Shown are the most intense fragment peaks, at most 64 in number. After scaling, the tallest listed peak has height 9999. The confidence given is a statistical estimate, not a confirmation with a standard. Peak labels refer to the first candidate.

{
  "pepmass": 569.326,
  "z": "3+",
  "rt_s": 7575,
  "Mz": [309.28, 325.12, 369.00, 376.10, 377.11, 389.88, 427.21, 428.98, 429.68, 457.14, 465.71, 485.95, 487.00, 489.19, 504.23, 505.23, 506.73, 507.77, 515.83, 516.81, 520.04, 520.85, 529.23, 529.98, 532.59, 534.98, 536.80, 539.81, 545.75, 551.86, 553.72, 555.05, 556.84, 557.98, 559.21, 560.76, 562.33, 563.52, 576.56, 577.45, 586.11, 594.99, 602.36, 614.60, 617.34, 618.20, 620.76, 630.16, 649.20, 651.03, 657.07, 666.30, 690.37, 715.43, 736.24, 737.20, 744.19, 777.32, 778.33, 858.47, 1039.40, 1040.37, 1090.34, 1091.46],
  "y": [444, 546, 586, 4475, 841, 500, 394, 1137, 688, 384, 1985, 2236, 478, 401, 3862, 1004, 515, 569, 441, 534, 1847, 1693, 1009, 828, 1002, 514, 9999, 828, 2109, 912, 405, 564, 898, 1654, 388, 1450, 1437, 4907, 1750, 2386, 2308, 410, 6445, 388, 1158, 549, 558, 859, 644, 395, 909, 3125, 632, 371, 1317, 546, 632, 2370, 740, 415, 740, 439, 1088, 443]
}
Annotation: 325.12 y3^2; 376.10 y1; 377.11 y1+i; 428.98 b6^2; 485.95 b7^2; 529.23 b8^2; 563.52 prec-H2O^3; 586.11 b9^2; 630.16 b4; 649.20 y3; 666.30 b10^2; 736.24 y4; 737.20 y4+i; 744.19 b5; 1039.40 b8-H2O; 1040.37 b8-H2O+i
Likeliest peptide: [TMT6plex]-AEAENLLSLC[Carbamidomethyl]K[TMT6plex] (fairly confident)
Modifications: a TMT 6/10/11-plex tag on the N-terminus, carbamidomethylation on C10 and a TMT 6/10/11-plex tag on K11
Formula: C68[13C]8H130N16[15N]2O23S
Explained intensity: 30%
Backbone bonds with an ion: 7 of 10
Protein match: SH2 domain-containing adapter protein D (Shd, O88834)
Protein positions: 233-243
Species: Mus musculus
Observed mass: 1704.956 Da
Order taken from the database: A1-E4

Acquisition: The study covers Homo sapiens and Mus musculus. Conditions of this sample: material: hippocampus; tmt channels: Ubqln2 knockout and wild type littermates mixed; method: TMT10-plex SPS-MS3, Orbitrap Fusion; fraction: 8. Proteolytic enzyme: trypsin. Fragmentation was carried out by CID. MS2 resolution: low (0.5 m/z tolerance).